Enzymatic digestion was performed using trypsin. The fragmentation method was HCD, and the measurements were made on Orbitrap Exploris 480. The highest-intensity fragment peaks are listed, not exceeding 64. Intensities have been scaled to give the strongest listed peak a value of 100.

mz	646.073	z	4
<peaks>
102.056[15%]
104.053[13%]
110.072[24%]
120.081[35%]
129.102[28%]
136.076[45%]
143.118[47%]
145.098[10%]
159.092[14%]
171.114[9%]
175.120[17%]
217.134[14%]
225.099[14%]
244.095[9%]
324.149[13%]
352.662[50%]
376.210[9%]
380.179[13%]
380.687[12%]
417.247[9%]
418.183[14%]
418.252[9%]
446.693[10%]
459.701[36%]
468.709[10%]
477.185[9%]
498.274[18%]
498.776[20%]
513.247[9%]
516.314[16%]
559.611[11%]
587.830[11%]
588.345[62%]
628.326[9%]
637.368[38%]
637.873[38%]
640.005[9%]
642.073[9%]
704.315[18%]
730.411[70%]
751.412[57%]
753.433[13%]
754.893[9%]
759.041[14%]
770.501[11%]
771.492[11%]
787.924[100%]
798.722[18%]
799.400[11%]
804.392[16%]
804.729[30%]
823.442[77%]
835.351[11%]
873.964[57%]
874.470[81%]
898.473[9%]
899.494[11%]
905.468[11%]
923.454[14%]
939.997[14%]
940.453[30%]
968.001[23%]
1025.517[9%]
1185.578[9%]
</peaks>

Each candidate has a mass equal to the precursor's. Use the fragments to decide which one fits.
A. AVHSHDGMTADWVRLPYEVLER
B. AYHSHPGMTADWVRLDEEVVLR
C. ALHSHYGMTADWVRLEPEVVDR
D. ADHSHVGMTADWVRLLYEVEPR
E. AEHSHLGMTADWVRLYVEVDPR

A, that is, AVHSHDGMTADWVRLPYEVLER.

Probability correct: 99%
Peak identities: y12(2+) 787.92; y14(2+) 13C 874.47; y13(2+) 823.44; y11(2+) 730.41; y14(2+) 873.96; b7(2+) 352.66; a2 143.12; immonium Y 136.08; y10(2+) 13C 637.87; y10(2+) 637.37; b9-H2O(2+) 459.70; y20(3+) 13C 804.73; immonium H 110.07; y16(2+) 968.00; b7 704.32; y1 175.12; y20(3+) 804.39; y4 516.31; immonium E 102.06; immonium W 159.09; internal HS 225.10; b8(2+) 418.18; immonium M 104.05; b6(2+) 324.15; b15(3+) 559.61; b8 835.35; y7 905.47; y9(2+) 587.83; b9(2+) 468.71; internal HSHD 477.19; y17(2+) 1025.52; y3 417.25; y5-NH3 628.33; b2 171.11